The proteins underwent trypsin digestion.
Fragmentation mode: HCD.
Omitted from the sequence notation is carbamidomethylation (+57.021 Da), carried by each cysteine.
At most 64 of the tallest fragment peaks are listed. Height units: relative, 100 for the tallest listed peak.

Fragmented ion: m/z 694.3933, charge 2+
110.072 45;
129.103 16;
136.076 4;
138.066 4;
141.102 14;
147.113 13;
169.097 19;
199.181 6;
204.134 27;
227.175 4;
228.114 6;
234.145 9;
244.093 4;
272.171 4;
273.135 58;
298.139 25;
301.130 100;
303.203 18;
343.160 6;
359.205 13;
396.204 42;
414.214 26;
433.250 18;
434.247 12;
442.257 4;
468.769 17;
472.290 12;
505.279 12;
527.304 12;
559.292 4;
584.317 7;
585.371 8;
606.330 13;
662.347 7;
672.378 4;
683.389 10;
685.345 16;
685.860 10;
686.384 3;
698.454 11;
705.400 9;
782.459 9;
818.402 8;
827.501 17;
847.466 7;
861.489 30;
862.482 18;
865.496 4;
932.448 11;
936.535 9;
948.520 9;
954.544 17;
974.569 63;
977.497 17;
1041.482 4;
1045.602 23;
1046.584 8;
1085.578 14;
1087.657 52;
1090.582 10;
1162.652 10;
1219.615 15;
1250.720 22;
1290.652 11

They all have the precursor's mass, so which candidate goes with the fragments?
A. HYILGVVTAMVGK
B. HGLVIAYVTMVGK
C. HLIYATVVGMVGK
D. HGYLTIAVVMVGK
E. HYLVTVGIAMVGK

Candidate A, HYILGVVTAMVGK.

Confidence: 0.99
Interpreted peaks: [(110.072, "immonium H"), (129.103, "y1-18"), (136.076, "immonium Y"), (147.113, "y1"), (199.181, "int. IL-28"), (204.134, "y2"), (227.175, "int. IL"), (273.135, "a2"), (301.130, "b2"), (303.203, "y3"), (396.204, "b3-18"), (414.214, "b3"), (433.250, "b8-18(2+)"), (434.247, "y4"), (442.257, "b8(2+)"), (468.769, "b9-18(2+)"), (505.279, "y5"), (527.304, "b4"), (584.317, "b5"), (606.330, "y6"), (683.389, "b6"), (705.400, "y7"), (782.459, "b7"), (861.489, "y9"), (865.496, "b8-18"), (936.535, "b9-18"), (954.544, "b9"), (974.569, "y10"), (1085.578, "b10"), (1087.657, "y11"), (1250.720, "y12")]